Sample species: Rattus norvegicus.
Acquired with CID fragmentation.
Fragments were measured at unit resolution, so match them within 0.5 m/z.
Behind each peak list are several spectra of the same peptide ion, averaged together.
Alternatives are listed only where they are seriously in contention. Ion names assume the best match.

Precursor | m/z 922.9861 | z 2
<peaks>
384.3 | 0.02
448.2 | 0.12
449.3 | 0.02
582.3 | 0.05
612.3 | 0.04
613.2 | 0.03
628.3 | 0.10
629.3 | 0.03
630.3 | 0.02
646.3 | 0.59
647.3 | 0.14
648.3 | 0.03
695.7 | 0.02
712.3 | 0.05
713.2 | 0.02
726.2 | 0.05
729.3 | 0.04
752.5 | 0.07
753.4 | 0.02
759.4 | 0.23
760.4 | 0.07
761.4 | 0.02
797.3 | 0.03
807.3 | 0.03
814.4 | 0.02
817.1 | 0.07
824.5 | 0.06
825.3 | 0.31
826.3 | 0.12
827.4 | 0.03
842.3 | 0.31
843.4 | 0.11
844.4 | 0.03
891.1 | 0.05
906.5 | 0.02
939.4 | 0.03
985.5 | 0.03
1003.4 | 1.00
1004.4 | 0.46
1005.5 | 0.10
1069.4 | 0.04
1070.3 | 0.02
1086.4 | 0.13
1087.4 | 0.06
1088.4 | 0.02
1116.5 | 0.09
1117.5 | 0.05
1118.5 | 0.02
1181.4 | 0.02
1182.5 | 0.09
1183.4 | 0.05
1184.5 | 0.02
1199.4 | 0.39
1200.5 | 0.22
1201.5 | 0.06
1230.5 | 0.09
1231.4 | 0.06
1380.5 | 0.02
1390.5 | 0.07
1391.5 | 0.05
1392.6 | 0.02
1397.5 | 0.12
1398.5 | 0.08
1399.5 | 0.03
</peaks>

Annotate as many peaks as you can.
448.2 [y4], 449.3 [y4 13C], 628.3 [y6-H2O], 646.3 [y6], 647.3 [y6 13C], 695.7 [y12 2+], 712.3 [b6-NH3], 713.2 [b6-NH3 13C], 729.3 [b6], 752.5 [y13 2+], 759.4 [y7], 760.4 [y7 13C], 814.4 [a7], 824.5 [b7-H2O], 825.3 [b7-NH3], 826.3 [b7-NH3 13C], 842.3 [b7], 843.4 [b7 13C], 906.5 [y8], 939.4 [b8], 985.5 [y9-H2O], 1003.4 [y9], 1004.4 [y9 13C], 1069.4 [b9-NH3], 1070.3 [b9-NH3 13C], 1086.4 [b9], 1087.4 [b9 13C], 1116.5 [y10], 1117.5 [y10 13C], 1181.4 [b10-H2O], 1182.5 [b10-NH3], 1183.4 [b10-NH3 13C], 1199.4 [b10], 1200.5 [b10 13C], 1230.5 [y11], 1231.4 [y11 13C], 1380.5 [b12-NH3], 1390.5 [y12], 1391.5 [y12 13C], 1397.5 [b12], 1398.5 [b12 13C]

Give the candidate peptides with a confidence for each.
LVELC(cam)NLPFLPTPM(ox)GK
ID confidence: confident